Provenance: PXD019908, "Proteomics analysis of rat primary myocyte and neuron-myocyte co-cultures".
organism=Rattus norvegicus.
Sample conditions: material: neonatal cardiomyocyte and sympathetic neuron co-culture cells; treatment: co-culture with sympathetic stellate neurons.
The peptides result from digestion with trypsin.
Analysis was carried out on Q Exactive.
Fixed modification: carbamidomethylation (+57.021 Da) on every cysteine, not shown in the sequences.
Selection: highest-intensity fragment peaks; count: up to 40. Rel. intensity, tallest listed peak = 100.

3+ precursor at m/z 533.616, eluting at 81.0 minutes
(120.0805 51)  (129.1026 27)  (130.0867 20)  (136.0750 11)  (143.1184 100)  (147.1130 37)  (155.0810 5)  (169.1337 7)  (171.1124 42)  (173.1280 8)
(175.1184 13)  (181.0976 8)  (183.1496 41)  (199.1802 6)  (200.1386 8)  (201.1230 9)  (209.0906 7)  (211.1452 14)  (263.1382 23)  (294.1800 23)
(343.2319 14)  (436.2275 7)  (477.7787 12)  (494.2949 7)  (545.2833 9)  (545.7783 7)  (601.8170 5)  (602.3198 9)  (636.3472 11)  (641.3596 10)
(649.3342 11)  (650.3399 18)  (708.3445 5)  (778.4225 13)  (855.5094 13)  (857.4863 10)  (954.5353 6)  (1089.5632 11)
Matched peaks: 120.0805 (Imm-F), 129.1026 (y1-H2O), 130.0867 (y1-NH3), 143.1184 (a2), 147.1130 (y1), 171.1124 (b2), 173.1280 (internal LS-CO), 183.1496 (internal PL-CO), 201.1230 (internal LS), 211.1452 (internal PL), 294.1800 (y2), 494.2949 (y4), 545.2833 (y9++), 601.8170 (y10++), 641.3596 (y5), 650.3399 (y11++), 778.4225 (y6), 1089.5632 (y9)
ID: GLEPLSSHHFSLFK
Confidence: 0.99
Other candidates: n/a
Modifications: none; Formula: C75H111N19O20; Theoretical neutral mass: 1597.8253 Da; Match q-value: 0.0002; Measured neutral mass: 1597.826 Da